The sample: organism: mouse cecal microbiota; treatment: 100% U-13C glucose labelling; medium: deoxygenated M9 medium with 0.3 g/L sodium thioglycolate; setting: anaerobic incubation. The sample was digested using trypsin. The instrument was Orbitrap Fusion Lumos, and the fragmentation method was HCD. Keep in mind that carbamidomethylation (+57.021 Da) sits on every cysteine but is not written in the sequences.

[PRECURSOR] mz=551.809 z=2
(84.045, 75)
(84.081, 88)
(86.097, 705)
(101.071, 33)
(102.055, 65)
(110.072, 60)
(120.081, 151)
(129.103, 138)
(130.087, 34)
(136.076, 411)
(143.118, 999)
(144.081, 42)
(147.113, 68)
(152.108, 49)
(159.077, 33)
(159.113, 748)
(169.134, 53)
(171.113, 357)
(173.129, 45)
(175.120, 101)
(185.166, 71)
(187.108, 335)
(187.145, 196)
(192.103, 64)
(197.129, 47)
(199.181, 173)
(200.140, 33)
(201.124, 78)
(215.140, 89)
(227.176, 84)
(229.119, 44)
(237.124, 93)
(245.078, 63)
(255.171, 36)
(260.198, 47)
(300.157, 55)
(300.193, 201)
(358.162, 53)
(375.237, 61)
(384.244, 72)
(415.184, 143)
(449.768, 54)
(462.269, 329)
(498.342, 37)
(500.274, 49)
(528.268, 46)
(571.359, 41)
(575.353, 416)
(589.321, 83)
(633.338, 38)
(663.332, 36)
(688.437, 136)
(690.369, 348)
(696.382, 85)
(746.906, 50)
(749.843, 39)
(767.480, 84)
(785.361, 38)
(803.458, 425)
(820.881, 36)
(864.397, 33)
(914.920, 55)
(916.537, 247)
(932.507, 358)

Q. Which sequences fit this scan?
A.
1) AVEDIISTVR [firm, 99%]

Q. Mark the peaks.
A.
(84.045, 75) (imm E-H2O)
(84.081, 88) (unassigned)
(86.097, 705) (imm L/I)
(101.071, 33) (unassigned)
(102.055, 65) (imm E)
(110.072, 60) (unassigned)
(120.081, 151) (unassigned)
(129.103, 138) (unassigned)
(130.087, 34) (unassigned)
(136.076, 411) (unassigned)
(143.118, 999) (a2)
(144.081, 42) (unassigned)
(147.113, 68) (unassigned)
(152.108, 49) (unassigned)
(159.077, 33) (unassigned)
(159.113, 748) (unassigned)
(169.134, 53) (unassigned)
(171.113, 357) (b2)
(173.129, 45) (int IS-CO)
(175.120, 101) (y1)
(185.166, 71) (unassigned)
(187.108, 335) (unassigned)
(187.145, 196) (unassigned)
(192.103, 64) (unassigned)
(197.129, 47) (unassigned)
(199.181, 173) (int II-CO)
(200.140, 33) (unassigned)
(201.124, 78) (int IS)
(215.140, 89) (unassigned)
(227.176, 84) (int II)
(229.119, 44) (int VE)
(237.124, 93) (unassigned)
(245.078, 63) (int ED)
(255.171, 36) (unassigned)
(260.198, 47) (unassigned)
(300.157, 55) (b3)
(300.193, 201) (unassigned)
(358.162, 53) (int EDI)
(375.237, 61) (y3)
(384.244, 72) (unassigned)
(415.184, 143) (b4)
(449.768, 54) (unassigned)
(462.269, 329) (y4)
(498.342, 37) (unassigned)
(500.274, 49) (a5)
(528.268, 46) (b5)
(571.359, 41) (unassigned)
(575.353, 416) (y5)
(589.321, 83) (unassigned)
(633.338, 38) (unassigned)
(663.332, 36) (unassigned)
(688.437, 136) (y6)
(690.369, 348) (unassigned)
(696.382, 85) (unassigned)
(746.906, 50) (unassigned)
(749.843, 39) (unassigned)
(767.480, 84) (unassigned)
(785.361, 38) (unassigned)
(803.458, 425) (y7)
(820.881, 36) (unassigned)
(864.397, 33) (unassigned)
(914.920, 55) (unassigned)
(916.537, 247) (unassigned)
(932.507, 358) (y8)
Likely interfering peptide: SVLLTAEELK (2+), giving y1 147.113, b2 187.108, y2 260.198, b3 300.193, y5 589.321, y6 690.369, y8 916.537